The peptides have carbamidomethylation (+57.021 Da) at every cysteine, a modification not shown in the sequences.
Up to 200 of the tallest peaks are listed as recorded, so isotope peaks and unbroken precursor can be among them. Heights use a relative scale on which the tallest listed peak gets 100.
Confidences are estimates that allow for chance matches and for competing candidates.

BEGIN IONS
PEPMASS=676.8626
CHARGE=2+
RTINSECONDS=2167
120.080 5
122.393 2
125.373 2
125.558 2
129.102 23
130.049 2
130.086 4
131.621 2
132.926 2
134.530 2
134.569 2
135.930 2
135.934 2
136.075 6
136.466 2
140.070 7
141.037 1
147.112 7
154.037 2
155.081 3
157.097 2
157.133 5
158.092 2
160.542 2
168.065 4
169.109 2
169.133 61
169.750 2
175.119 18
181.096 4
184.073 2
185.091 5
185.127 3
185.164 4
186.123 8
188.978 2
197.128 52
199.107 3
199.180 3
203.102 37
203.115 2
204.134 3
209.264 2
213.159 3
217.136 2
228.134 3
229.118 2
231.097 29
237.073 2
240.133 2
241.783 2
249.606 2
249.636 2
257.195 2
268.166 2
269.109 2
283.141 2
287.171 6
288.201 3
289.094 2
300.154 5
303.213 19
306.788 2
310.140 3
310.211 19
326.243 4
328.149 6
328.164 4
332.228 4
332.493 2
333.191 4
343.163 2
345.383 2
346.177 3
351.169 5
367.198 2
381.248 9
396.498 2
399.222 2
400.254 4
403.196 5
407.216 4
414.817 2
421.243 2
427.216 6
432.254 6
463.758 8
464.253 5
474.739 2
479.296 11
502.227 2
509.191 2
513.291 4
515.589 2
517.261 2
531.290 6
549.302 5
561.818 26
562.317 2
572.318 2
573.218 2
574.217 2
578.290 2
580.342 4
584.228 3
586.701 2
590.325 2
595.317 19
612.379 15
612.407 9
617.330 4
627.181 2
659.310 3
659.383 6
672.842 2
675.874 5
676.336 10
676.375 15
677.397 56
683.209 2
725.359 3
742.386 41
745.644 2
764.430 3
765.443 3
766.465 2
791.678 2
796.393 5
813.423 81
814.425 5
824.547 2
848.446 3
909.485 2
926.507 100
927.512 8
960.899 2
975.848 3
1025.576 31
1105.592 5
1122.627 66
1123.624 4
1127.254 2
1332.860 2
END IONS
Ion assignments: 175.119 [y1], 303.213 [y2], 432.254 [y3], 595.317 [y4], 742.386 [y5], 813.423 [y6], 407.216 [y6++], 926.507 [y7], 463.758 [y7++], 1025.576 [y8], 513.291 [y8++], 1122.627 [y9], 561.818 [y9++], 231.097 [b2], 328.149 [b3], 427.216 [b4], 158.092 [y1-NH3], 578.290 [y4-NH3], 725.359 [y5-NH3], 796.393 [y6-NH3], 909.485 [y7-NH3], 1105.592 [y9-NH3], 617.330 [y10-H2O++], 310.140 [b3-H2O], 203.102 [a2], 300.154 [a3], 399.222 [a4], 157.133 [internal IA-CO], 169.133 [internal PV-CO], 185.127 [internal IA], 185.164 [internal VI-CO], 197.128 [internal PV], 213.159 [internal VI], 310.211 [internal PVI], 381.248 [internal PVIA], 120.080 [Imm-F], 136.075 [Imm-Y], 562.317 [y9++ isotope], 814.425 [y6 isotope], 927.512 [y7 isotope], 1123.624 [y9 isotope]
Best match: TEPVIAFYEKR
Probability: 99%
PTMs: none | Theoretical neutral mass: 1351.7136 Da | Error: -2.2 ppm | Bonds covered: 9 of 10 | Order taken from the database: T1-E2

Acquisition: The origin of the sample is Homo sapiens. Precursor fragmentation: HCD.